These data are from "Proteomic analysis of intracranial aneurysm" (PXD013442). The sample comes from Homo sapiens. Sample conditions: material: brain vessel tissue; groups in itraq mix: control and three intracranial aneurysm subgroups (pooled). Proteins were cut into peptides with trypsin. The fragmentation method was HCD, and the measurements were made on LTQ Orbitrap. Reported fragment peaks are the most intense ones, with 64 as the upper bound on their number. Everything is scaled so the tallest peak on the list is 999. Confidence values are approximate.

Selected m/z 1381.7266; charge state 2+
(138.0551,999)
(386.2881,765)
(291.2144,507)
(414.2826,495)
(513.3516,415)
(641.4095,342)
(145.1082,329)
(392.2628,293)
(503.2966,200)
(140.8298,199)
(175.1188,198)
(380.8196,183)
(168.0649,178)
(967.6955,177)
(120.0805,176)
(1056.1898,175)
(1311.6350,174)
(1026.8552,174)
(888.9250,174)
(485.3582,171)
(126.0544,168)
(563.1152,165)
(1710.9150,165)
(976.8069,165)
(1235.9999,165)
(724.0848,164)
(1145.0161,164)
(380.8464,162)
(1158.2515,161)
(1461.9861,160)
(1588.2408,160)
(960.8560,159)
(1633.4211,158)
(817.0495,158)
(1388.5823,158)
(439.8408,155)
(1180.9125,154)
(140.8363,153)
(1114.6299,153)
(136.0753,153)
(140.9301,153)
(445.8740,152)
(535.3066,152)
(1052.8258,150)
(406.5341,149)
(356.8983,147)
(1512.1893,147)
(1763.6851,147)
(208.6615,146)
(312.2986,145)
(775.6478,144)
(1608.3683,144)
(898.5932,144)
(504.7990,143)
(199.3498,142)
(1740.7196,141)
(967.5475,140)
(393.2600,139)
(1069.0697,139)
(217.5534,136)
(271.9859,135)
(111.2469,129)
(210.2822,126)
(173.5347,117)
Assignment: (itraq4)-VGLVQFSDTPVTEFSLNTYQTK(itraq4)
Probability: 0.60
Observed mass: 2761.439 Da
Peak annotations:
| m/z | ion |
|---|---|
| 120.0805 | imm. F |
| 136.0753 | imm. Y |
| 145.1082 | whole tag |
| 291.2144 | y1 |
| 386.2881 | a3 |
| 392.2628 | y2 |
| 414.2826 | b3 |
| 485.3582 | a4 |
| 503.2966 | y3-NH3 |
| 513.3516 | b4 |
| 641.4095 | b5 |